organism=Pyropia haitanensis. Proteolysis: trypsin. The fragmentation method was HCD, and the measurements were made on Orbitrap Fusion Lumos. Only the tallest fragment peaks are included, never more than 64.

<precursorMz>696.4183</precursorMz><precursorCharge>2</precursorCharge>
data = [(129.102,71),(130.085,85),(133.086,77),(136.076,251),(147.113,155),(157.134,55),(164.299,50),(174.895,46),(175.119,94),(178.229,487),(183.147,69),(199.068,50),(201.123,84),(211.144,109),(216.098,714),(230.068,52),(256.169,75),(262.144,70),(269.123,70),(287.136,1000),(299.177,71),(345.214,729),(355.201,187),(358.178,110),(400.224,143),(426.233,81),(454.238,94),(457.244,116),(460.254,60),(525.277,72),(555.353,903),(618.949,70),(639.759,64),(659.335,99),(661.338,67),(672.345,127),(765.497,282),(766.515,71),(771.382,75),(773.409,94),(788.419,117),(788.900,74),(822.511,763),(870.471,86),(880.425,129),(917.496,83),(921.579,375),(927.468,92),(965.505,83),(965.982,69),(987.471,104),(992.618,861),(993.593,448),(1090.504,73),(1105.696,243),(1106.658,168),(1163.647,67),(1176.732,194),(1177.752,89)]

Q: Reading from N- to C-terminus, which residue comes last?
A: The residue is lysine (K).

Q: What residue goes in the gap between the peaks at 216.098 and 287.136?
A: Delta = 71.038; match: alanine (A) (residue mass 71.037).

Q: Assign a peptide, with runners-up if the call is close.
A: TNAIAVGPIPLPTK (very strong, 99%)

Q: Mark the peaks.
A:
y1-H2O: 129.102
y1-NH3: 130.085
y1: 147.113
b2-NH3: 199.068
internal PI: 211.144
b2: 216.098
internal AIA: 256.169
b3-H2O: 269.123
b3: 287.136
y3: 345.214
b4: 400.224
b5-NH3: 454.238
y5: 555.353
y7: 765.497
y8: 822.511
b10-NH3: 917.496
y9: 921.579
y10: 992.618
y11: 1105.696
y12: 1176.732

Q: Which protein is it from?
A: Small ribosomal subunit protein uS10c (rps10, M9PR69), residues 35 to 48.